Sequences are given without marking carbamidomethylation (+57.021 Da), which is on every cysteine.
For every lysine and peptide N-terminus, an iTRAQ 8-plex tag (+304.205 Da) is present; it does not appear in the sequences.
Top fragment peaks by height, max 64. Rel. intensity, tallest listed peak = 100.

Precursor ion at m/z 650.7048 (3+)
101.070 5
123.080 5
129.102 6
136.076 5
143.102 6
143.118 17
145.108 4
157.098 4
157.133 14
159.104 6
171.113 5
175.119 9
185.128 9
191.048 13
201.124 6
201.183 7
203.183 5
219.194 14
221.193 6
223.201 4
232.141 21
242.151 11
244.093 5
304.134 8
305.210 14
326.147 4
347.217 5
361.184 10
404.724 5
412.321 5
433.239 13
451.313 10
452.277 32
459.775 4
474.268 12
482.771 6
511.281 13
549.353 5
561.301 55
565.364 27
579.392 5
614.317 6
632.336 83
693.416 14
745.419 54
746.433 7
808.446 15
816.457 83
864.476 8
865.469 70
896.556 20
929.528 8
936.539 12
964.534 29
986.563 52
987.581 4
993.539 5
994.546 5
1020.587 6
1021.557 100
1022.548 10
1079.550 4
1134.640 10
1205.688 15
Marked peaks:
  175.12 y1
  232.14 y2
  361.18 y3
  474.27 y4
  561.30 y5
  632.34 y6
  745.42 y7
  816.46 y8
  929.53 y9
  986.56 y10
  452.28 b1
  565.36 b2
  693.42 b3
  808.45 b4
  865.47 b5
  964.53 b6
  1021.56 b7
  1134.64 b8
  1205.69 b9
  614.32 y6-H2O
  936.54 a6
  129.10 internal-GV-CO
  143.12 internal-GI-CO
  157.10 internal-GV
  157.13 internal-IA-CO
  171.11 internal-GI
  185.13 internal-IA
  201.12 internal-SI
  242.15 internal-LQ
  244.09 internal-QD
  101.07 imm(Q)
  305.21 whole tag
Peptide candidates: {"FLQDGVGIALASIEGR": 0.99}
Calculated monoisotopic mass: 1949.0889 Da
Precursor error: +1.9 ppm
Backbone bonds with an ion: 15 of 15
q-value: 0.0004
Species: Phaeodactylum tricornutum
Order not shown by the fragments: none

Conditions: The analysed material came from Phaeodactylum tricornutum. Sample details: material: cells. The proteins underwent trypsin digestion. What were the spectra measured on? LTQ Orbitrap Velos.